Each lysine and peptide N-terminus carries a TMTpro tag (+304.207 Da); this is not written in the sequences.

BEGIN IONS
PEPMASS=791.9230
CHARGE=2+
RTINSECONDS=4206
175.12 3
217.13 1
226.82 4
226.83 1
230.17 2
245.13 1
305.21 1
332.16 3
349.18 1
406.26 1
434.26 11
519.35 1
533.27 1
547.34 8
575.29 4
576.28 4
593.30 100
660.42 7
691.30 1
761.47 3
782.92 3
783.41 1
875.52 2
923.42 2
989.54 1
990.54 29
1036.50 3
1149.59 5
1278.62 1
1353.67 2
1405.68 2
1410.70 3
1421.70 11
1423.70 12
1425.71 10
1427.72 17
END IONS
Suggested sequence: ELLTNDPFSSR (prob. 0.99)
Modified residues: only the fixed ones
Monoisotopic mass: 1581.8323 Da
Precursor error: -0.6 ppm
Bonds covered: 8 of 10
Neutral mass: 1581.831 Da
Order taken from the database: P7-F8
Fragment ions: 175.12 [y1] | 349.18 [y3] | 593.30 [y5] | 923.42 [y8] | 1036.50 [y9] | 1149.59 [y10] | 575.29 [y10++] | 434.26 [b1] | 547.34 [b2] | 660.42 [b3] | 761.47 [b4] | 875.52 [b5] | 990.54 [b6] | 245.13 [y2-NH3] | 332.16 [y3-NH3] | 576.28 [y5-NH3] | 691.30 [y6-NH3] | 406.26 [a1] | 519.35 [a2] | 782.92 [parent-H2O++] | 783.41 [parent-NH3++] | 305.21 [whole tag]

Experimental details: Proteins were digested with trypsin. MS instrument: Orbitrap Fusion Lumos.